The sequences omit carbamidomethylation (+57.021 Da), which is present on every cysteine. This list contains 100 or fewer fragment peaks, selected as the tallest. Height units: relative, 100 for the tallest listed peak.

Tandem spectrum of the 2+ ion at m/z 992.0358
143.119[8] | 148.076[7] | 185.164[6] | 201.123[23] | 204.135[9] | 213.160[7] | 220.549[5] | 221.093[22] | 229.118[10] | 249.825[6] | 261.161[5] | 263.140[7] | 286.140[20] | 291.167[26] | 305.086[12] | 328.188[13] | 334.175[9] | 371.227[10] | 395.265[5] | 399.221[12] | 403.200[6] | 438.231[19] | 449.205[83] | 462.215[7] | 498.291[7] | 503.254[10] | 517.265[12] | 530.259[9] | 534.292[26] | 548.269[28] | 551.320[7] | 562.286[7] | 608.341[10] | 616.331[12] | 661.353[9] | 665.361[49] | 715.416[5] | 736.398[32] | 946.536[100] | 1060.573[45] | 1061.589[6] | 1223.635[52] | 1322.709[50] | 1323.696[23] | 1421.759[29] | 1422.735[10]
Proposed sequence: YGLDIVVYNPLAGGLFSGK
Probability correct: 99%
Modified residues: none | Elemental formula: C94H143N21O26 | Theoretical neutral mass: 1982.0513 Da | Mass error: +2.9 ppm | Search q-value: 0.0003 | Source protein: NADP-dependent oxidoreductase domain-containing protein (SMACR_09251, A0A8S8ZJJ8) | Location: 233-251
Peak annotations: 946.536 y10 | 449.205 b4 | 1223.635 y12 | 1322.709 y13 | 665.361 y7 | 1060.573 y11 | 736.398 y8 | 1421.759 y14 | 534.292 y5-17 | 291.167 y3 | 201.123 internal-LD-28 | 221.093 b2 | 286.140 internal-GLD | 438.231 y4 | 328.188 internal-DIV | 399.221 internal-GLDI | 229.118 internal-LD | 608.341 y6 | 661.353 b6 | 204.135 y2 | 334.175 b3 | 562.286 b5 | 263.140 internal-VY | 213.160 internal-IV | 551.320 y5 | 185.164 internal-IV-28 | 261.161 internal-LF

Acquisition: The biological material was derived from Sordaria macrospora. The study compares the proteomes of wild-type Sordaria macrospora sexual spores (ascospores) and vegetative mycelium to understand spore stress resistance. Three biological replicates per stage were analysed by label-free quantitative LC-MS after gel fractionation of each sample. Sample conditions: genotype: wild type; medium: SWG medium. The digesting enzyme was trypsin. Measured on Q Exactive HF (HCD).